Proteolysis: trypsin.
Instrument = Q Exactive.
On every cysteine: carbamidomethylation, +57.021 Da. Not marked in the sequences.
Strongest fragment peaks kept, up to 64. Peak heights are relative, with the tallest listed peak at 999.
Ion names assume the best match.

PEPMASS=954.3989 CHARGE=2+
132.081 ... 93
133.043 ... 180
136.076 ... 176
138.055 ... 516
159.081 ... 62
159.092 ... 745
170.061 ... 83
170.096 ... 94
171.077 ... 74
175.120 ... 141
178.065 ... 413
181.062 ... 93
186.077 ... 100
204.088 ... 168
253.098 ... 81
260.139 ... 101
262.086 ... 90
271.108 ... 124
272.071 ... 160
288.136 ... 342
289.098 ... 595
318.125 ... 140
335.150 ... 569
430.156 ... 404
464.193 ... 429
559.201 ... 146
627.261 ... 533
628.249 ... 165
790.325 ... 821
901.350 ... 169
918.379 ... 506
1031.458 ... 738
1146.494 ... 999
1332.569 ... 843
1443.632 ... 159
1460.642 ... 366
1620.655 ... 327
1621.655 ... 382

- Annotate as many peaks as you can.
  - Imm-C(cam), 133.043
- Imm-Y, 136.076
- Imm-W, 159.092
- y1, 175.120
- a2, 260.139
- internal TC, 262.086
- b2, 288.136
- internal CQ, 289.098
- y2-NH3, 318.125
- y2, 335.150
- b3-H2O, 430.156
- y3, 464.193
- b4-NH3, 559.201
- y4, 627.261
- y5, 790.325
- y6-NH3, 901.350
- y6, 918.379
- y7, 1031.458
- y8, 1146.494
- y9, 1332.569
- y10, 1460.642
- y11, 1620.655
- y11 isotope, 1621.655

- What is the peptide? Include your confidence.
  WTCQWDLQYYECR
Confidence: very high, 99%
Could also be: none found

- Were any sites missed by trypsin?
  No site was missed.